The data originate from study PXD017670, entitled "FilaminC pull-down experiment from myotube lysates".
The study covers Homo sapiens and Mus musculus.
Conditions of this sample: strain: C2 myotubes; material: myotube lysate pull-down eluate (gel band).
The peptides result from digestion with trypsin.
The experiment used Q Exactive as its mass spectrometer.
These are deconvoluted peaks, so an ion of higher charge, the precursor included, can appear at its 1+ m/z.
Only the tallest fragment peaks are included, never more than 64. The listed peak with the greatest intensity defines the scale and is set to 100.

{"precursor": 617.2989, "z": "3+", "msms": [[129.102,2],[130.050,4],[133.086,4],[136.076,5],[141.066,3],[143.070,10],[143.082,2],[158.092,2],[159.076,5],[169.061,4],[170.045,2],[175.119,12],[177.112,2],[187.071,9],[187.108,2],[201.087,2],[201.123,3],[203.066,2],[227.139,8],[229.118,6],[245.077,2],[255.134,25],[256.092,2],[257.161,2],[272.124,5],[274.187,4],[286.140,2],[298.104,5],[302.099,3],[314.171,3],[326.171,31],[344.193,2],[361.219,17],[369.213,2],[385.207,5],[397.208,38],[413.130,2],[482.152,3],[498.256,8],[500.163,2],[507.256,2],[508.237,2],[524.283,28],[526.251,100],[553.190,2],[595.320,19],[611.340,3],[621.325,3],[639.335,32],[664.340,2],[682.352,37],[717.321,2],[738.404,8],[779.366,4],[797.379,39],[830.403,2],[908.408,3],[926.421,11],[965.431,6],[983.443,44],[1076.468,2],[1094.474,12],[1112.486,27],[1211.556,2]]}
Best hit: [Delta:H(2)C(2)]-VEAAEIVEGEDSAYSVR (90%)
Mods: an acetaldehyde adduct on the N-terminus
Monoisotopic mass: 1848.8741 Da
Error: +0.4 ppm
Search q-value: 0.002
Taxon: Homo sapiens
Neutral mass: 1848.875 Da
Residues the ladder does not order: V1-E2
Ion assignments: 526.251 = b5 | 983.443 = y9 | 797.379 = y7 | 397.208 = b4 | 682.352 = y6 | 639.335 = b6 | 326.171 = b3 | 524.283 = y4 | 1112.486 = y10 | 255.134 = b2 | 595.320 = y5 | 361.219 = y3 | 1094.474 = y10-H2O | 175.119 = y1 | 926.421 = y8 | 187.071 = internal EG | 227.139 = a2 | 498.256 = a5 | 738.404 = b7 | 229.118 = internal VE | 965.431 = y9-H2O | 136.076 = imm Y | 272.124 = internal EAA | 159.076 = internal SA | 385.207 = internal AAEI | 169.061 = internal EG-H2O | 274.187 = y2 | 779.366 = y7-H2O | 141.066 = internal SA-H2O | 201.123 = internal VE-CO | 314.171 = internal AEI | 302.099 = internal GED | 611.340 = a6 | 621.325 = b6-H2O | 908.408 = y8-H2O | 344.193 = y3-NH3 | 664.340 = y6-H2O | 369.213 = a4 | 1211.556 = y11 | 257.161 = y2-NH3 | 187.108 = internal SV | 143.082 = internal AA | 286.140 = internal VEG | 507.256 = y4-NH3 | 158.092 = y1-NH3 | 245.077 = internal ED | 201.087 = internal EA | 203.066 = internal DS | 508.237 = b5-H2O